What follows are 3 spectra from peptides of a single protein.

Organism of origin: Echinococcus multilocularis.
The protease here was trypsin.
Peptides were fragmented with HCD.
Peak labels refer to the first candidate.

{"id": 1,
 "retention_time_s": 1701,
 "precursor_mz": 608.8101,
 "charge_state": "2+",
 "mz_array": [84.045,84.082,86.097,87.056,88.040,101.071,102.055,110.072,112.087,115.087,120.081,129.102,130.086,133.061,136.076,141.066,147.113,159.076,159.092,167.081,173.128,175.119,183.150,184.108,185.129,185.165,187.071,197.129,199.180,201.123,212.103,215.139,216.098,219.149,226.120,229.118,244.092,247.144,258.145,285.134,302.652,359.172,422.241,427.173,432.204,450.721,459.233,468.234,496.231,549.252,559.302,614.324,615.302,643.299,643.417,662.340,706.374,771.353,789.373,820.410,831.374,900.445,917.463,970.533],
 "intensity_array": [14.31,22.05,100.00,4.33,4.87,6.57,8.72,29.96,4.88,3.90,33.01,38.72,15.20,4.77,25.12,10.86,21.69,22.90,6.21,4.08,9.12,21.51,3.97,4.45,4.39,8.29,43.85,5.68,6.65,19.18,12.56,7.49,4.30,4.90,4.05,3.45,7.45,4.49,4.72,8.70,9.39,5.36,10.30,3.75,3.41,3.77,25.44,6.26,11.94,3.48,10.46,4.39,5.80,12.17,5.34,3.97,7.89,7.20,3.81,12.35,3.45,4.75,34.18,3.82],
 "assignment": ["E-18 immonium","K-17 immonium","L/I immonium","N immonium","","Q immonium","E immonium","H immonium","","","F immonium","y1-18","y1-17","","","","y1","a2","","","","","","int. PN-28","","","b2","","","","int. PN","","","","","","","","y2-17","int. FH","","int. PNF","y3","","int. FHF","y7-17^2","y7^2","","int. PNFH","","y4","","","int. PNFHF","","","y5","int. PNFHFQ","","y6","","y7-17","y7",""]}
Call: GELPNFHFQK (near certain)

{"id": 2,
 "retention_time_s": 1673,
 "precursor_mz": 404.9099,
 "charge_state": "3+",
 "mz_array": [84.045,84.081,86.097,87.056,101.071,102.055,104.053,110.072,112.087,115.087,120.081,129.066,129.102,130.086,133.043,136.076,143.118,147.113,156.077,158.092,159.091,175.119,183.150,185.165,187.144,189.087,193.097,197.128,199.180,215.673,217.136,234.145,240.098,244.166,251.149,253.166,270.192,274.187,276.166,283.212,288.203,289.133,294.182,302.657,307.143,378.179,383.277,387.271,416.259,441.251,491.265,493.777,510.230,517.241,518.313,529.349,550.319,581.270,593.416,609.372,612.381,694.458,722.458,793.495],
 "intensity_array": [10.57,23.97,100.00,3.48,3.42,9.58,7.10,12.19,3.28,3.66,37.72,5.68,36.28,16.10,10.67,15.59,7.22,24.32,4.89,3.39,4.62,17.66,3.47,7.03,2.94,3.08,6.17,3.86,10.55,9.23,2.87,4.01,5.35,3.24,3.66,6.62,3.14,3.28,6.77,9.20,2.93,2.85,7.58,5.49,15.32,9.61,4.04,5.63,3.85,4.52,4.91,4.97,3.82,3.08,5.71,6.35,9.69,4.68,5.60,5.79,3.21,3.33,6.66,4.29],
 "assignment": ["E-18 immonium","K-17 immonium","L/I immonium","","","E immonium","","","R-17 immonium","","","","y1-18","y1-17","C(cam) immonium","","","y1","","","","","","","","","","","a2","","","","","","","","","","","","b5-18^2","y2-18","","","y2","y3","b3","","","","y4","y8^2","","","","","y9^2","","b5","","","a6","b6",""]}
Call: LLRPLELAC[+57.0215]K (near certain)

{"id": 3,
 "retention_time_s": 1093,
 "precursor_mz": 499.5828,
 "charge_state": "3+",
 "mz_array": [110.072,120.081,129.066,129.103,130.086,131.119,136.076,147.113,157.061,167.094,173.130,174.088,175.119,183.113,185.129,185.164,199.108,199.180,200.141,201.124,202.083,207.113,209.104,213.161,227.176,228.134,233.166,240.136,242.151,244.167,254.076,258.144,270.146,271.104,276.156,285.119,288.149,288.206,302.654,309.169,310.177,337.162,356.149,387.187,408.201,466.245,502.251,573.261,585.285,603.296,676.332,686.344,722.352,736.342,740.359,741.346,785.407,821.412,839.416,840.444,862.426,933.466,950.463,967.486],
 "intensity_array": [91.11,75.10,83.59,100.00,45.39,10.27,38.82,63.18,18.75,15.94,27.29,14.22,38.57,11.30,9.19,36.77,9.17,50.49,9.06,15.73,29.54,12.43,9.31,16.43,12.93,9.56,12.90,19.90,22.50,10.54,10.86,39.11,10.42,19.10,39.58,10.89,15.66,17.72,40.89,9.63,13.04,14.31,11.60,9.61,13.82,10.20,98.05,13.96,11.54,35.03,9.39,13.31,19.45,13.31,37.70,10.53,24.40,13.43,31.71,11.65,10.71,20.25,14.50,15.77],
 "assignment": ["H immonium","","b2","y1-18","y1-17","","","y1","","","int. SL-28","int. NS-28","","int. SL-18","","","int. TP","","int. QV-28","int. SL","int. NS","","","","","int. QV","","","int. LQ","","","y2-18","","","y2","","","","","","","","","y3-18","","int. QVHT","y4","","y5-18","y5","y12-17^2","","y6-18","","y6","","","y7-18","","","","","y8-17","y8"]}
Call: GANSSLQVHTPEEK (near certain)

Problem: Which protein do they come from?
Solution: Brefeldin A inhibited guanine (EmuJ_000708200, A0A068Y4W7).